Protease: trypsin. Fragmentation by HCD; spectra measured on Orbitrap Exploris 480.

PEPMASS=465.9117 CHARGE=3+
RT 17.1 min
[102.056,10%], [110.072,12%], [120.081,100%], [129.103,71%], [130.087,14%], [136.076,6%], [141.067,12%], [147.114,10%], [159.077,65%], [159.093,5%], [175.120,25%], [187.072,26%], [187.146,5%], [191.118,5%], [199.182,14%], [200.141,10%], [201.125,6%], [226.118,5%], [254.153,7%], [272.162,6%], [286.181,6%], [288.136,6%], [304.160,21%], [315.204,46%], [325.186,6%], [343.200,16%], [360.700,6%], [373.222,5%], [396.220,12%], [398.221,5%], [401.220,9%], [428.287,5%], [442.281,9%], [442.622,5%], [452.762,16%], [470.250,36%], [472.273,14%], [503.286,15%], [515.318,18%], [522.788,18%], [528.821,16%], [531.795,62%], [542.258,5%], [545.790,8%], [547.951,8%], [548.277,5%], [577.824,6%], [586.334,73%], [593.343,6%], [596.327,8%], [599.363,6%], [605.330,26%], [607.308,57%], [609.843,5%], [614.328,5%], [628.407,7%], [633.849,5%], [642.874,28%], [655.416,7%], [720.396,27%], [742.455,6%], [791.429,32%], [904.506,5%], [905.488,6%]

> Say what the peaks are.
175.120: y1
470.250: y4
607.308: y5
304.160: y5^2
720.396: y6
360.700: y6^2
791.429: y7
396.220: y7^2
904.506: y8
452.762: y8^2
503.286: y9^2
531.795: y10^2
605.330: y11^2
187.072: b2
522.788: y10-H2O^2
596.327: y11-H2O^2
159.077: a2
254.153: internal-GTL-H2O
272.162: internal-GTL
343.200: internal-GTLA
110.072: imm(H)
120.081: imm(F)

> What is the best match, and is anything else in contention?
DAFGTLAIHGTHR
Assignment confidence: very high
Probably mixed in: AKDKVLNISIPAK, charge 3, m/z 466.29; its peaks: y1 147.114, b2 200.141, y3 315.204, y4 428.287, y5 515.318, y6 628.407, b6 655.416, y7 742.455